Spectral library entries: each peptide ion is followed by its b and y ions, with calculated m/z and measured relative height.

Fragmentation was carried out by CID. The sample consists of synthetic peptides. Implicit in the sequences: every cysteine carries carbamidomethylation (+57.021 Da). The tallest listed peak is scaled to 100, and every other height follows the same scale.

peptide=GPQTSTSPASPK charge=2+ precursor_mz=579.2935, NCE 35
244.166; 30 y2
283.140; 9 b3
331.198; 21 y3
344.187; 2 y7++
384.188; 30 b4
402.235; 2 y4
438.227; 2 y9++
471.220; 39 b5
499.287; 56 y5
502.256; 18 y10++
550.783; 15 y11++
572.267; 9 b6
586.320; 38 y6
659.299; 12 b7
687.367; 100 y7
756.352; 8 b8
774.399; 79 y8
827.389; 12 b9
875.447; 81 y9
914.421; 39 b10
1003.505; 18 y10
1011.474; 2 b11

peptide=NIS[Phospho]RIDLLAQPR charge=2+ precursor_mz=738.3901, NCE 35
272.172; 5 y2
400.230; 3 y3
471.267; 6 y4
541.327; 13 y9++
551.234; 2 b4
584.352; 6 y5
624.827; 5 y10++
651.334; 2 b11++
664.318; 5 b5
681.369; 100 y11++
697.436; 18 y6
779.345; 5 b6
812.462; 3 y7
892.429; 3 b7
925.547; 2 y8
1005.513; 3 b8
1076.550; 2 b9
1204.609; 4 b10

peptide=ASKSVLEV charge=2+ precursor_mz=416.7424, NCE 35
118.086; 1 y1
159.076; 6 b2
187.605; 3 b4++
247.129; 13 y2
287.171; 4 b3
293.682; 2 b6++
358.203; 36 b7++
360.213; 14 y3
374.203; 2 b4
381.224; 9 y7++
473.272; 13 b5
546.313; 4 y5
586.356; 44 b6
674.408; 14 y6
715.398; 100 b7
761.440; 2 y7